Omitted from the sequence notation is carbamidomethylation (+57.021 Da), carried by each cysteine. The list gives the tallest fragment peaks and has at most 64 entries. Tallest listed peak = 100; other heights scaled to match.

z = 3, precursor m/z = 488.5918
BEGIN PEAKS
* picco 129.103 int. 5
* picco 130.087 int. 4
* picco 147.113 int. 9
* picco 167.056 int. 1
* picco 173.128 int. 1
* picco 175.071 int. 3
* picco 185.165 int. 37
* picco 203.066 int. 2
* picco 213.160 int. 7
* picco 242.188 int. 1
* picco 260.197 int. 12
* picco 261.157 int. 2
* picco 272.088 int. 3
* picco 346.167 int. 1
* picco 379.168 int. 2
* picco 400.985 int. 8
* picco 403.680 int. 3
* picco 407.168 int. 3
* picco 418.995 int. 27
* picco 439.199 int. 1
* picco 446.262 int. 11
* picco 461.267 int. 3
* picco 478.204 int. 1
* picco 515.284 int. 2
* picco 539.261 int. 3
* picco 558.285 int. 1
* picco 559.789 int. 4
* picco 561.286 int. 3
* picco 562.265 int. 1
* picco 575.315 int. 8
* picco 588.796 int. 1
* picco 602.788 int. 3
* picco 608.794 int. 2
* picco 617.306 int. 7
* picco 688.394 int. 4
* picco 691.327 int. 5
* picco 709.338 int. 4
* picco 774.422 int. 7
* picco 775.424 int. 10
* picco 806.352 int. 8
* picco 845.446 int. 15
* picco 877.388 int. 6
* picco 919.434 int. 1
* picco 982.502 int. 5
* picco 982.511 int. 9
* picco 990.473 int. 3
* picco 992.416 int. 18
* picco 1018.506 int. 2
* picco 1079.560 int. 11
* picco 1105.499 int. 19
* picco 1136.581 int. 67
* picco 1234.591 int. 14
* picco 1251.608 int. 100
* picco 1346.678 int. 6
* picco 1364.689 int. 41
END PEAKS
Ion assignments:
147.113: y1 +K
260.197: y2 +I
446.262: y4 +GE
561.286: y5 +N[+0.9840]
845.446: y8 +AGR
982.502: y9 +H
1079.560: y10 +P
1136.581: y11 +G
1251.608: y12 +D
1364.689: y13 +I
213.160: b2 +VI
1018.506: b10
602.788: b12++ +GE
129.103: y1-H2O
130.087: y1-NH3
242.188: y2-H2O
559.789: y11-H2O++
1234.591: y12-NH3
617.306: y12-H2O++
1346.678: y13-H2O
185.165: a2
407.168: DGPH internal
Putative peptide: VIDGPHAGRN[+0.9840]GEIK
Chance of being right: 99%
Modifications: deamidation on N10
Precursor error: +0.5 ppm
Bond coverage: 10 of 13
Measured neutral mass: 1462.754 Da
Order not fixed by the main ion series: A7-R9, G11-E12

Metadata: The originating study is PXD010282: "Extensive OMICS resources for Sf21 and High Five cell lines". Species listed for the study: Spodoptera frugiperda and Trichoplusia ni. The sample: strain: High Five; material: cells; extract: tryptic peptides, high pH reversed-phase prefractionated; method: MaxQuant Andromeda peak list, HCD FTMS. Proteolysis was carried out with trypsin. Charge deconvolution was applied to those fragments whose charge was readable.